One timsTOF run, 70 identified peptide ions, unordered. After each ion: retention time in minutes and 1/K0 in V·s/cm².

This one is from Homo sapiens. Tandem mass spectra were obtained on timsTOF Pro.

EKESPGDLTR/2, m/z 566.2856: 16.6 min, 1/K0 0.879
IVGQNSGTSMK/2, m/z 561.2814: 19.3 min, 1/K0 0.891
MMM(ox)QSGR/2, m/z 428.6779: 0.6 min, 1/K0 0.772
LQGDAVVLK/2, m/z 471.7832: 35.7 min, 1/K0 0.828
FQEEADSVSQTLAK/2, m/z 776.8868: 42.9 min, 1/K0 1.038
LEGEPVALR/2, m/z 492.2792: 38.5 min, 1/K0 0.827
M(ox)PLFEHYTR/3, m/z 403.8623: 32.8 min, 1/K0 0.759
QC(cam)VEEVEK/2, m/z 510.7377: 17.7 min, 1/K0 0.878
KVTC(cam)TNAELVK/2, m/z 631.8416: 20.9 min, 1/K0 0.976
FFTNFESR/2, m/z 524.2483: 47.9 min, 1/K0 0.865
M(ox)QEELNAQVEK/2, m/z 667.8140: 27.1 min, 1/K0 0.960
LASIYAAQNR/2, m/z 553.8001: 31.9 min, 1/K0 0.888
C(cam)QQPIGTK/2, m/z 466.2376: 11.5 min, 1/K0 0.816
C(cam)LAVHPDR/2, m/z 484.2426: 17.1 min, 1/K0 0.834
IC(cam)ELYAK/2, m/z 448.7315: 28.6 min, 1/K0 0.843
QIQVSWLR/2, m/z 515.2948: 56.8 min, 1/K0 0.850
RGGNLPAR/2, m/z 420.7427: 0.6 min, 1/K0 0.771
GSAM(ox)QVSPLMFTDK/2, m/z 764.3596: 57.3 min, 1/K0 1.010
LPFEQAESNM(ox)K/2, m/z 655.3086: 35.6 min, 1/K0 0.961
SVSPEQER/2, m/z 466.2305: 9.2 min, 1/K0 0.802
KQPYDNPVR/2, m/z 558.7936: 19.2 min, 1/K0 0.859
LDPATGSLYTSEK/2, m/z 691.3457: 41.1 min, 1/K0 0.977
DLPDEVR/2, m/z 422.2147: 15.9 min, 1/K0 0.819
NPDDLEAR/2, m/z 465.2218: 20.0 min, 1/K0 0.826
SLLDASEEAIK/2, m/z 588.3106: 53.6 min, 1/K0 0.917
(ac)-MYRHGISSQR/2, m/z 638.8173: 26.7 min, 1/K0 0.953
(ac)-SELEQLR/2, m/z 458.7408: 51.2 min, 1/K0 0.834
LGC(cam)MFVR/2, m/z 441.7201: 41.8 min, 1/K0 0.802
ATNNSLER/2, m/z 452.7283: 2.0 min, 1/K0 0.799
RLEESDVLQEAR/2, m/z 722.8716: 37.3 min, 1/K0 1.012
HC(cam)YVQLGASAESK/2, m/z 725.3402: 29.2 min, 1/K0 0.981
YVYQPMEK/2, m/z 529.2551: 31.5 min, 1/K0 0.880
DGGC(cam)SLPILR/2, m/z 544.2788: 55.3 min, 1/K0 0.849
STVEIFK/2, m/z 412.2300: 40.6 min, 1/K0 0.772
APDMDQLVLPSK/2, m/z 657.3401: 57.6 min, 1/K0 0.950
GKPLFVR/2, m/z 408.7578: 22.8 min, 1/K0 0.788
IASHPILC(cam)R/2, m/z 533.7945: 24.2 min, 1/K0 0.886
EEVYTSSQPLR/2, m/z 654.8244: 33.7 min, 1/K0 0.945
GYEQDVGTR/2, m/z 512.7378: 21.5 min, 1/K0 0.856
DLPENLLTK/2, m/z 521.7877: 56.5 min, 1/K0 0.861
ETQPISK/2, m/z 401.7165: 6.3 min, 1/K0 0.765
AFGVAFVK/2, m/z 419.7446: 52.9 min, 1/K0 0.796
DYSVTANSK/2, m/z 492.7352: 20.8 min, 1/K0 0.832
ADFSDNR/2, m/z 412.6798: 11.5 min, 1/K0 0.759
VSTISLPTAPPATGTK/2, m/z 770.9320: 54.0 min, 1/K0 1.033
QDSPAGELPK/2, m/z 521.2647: 29.7 min, 1/K0 0.886
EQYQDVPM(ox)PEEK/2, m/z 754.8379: 35.7 min, 1/K0 0.988
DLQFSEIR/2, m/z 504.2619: 51.6 min, 1/K0 0.854
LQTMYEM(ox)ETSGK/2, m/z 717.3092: 31.7 min, 1/K0 0.983
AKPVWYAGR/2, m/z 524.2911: 27.1 min, 1/K0 0.869
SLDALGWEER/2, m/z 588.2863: 55.7 min, 1/K0 0.902
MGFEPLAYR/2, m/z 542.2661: 57.0 min, 1/K0 0.871
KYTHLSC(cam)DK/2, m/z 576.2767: 0.2 min, 1/K0 0.873
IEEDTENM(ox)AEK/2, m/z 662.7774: 17.1 min, 1/K0 0.943
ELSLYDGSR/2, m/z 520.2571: 39.4 min, 1/K0 0.866
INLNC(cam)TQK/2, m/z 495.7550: 22.3 min, 1/K0 0.834
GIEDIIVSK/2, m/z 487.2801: 53.6 min, 1/K0 0.820
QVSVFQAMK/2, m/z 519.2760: 46.1 min, 1/K0 0.876
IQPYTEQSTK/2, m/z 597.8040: 21.8 min, 1/K0 0.884
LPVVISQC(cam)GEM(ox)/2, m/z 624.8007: 55.1 min, 1/K0 0.897
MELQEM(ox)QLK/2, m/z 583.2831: 35.5 min, 1/K0 0.926
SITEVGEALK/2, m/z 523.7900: 41.9 min, 1/K0 0.868
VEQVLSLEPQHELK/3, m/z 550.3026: 49.4 min, 1/K0 0.874
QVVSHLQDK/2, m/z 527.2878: 13.8 min, 1/K0 0.859
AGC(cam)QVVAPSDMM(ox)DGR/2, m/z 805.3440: 34.9 min, 1/K0 1.022
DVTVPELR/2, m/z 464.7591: 48.0 min, 1/K0 0.805
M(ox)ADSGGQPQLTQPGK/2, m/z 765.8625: 26.7 min, 1/K0 0.998
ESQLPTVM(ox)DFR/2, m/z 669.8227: 52.8 min, 1/K0 0.951
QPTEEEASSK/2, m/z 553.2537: 2.4 min, 1/K0 0.847
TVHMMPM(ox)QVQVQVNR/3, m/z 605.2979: 43.4 min, 1/K0 0.836